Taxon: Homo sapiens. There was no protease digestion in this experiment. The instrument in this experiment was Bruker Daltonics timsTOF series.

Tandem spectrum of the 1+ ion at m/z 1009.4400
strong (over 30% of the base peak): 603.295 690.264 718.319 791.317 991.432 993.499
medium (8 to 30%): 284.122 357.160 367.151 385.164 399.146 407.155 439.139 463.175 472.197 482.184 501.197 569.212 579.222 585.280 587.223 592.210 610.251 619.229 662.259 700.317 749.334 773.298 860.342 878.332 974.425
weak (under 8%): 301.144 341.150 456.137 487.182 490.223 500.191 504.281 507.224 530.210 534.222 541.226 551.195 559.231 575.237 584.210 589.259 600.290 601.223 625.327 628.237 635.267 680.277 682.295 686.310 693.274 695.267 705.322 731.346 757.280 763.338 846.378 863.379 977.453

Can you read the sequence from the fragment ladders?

From precursor m/z 1009.4400 and charge 1+, the neutral mass comes to 1008.433 Da.

The y ions, taken from the C-terminus, build up from water plus a proton (19.018):
y? 603.295: +584.277 = a gap, left open
y? 718.319: +115.024 = D
y? 846.378: +128.059 = Q
What remains between the final y ion and the whole peptide (MH+)? 163.06 = Y

For the b series, read from the N-terminus and start from a proton (1.007):
b? 407.155: +406.148 = a gap, left open
b? 619.229: +212.074 = a gap that could be D + P
b? 690.264: +71.035 = A
b? 791.317: +101.053 = T
b? 878.332: +87.015 = S
Remaining mass between the last b ion and MH+ - H2O: 113.10 = L/I

Reading, N- to C-terminus: YQD[gap 212.074]ATSL (unresolved stretches are given as masses). L stands for leucine or isoleucine, which have the same mass.

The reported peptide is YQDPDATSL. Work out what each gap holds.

Gap 212.074 -> PD (212.080)
The peptide's calculated mass is 1008.440 Da.

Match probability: 0.99
Interpreted peaks: 603.295 y6, 791.317 b7, 690.264 b6, 718.319 y7, 991.432 p-18, 860.342 b8-18, 385.164 int. PDAT, 407.155 b3, 773.298 b7-18, 399.146 int. DPDA, 585.280 y6-18, 619.229 b5, 472.197 int. PDATS, 700.317 y7-18, 284.122 int. PDA, 878.332 b8, 846.378 y8, 601.223 b5-18, 487.182 b4-17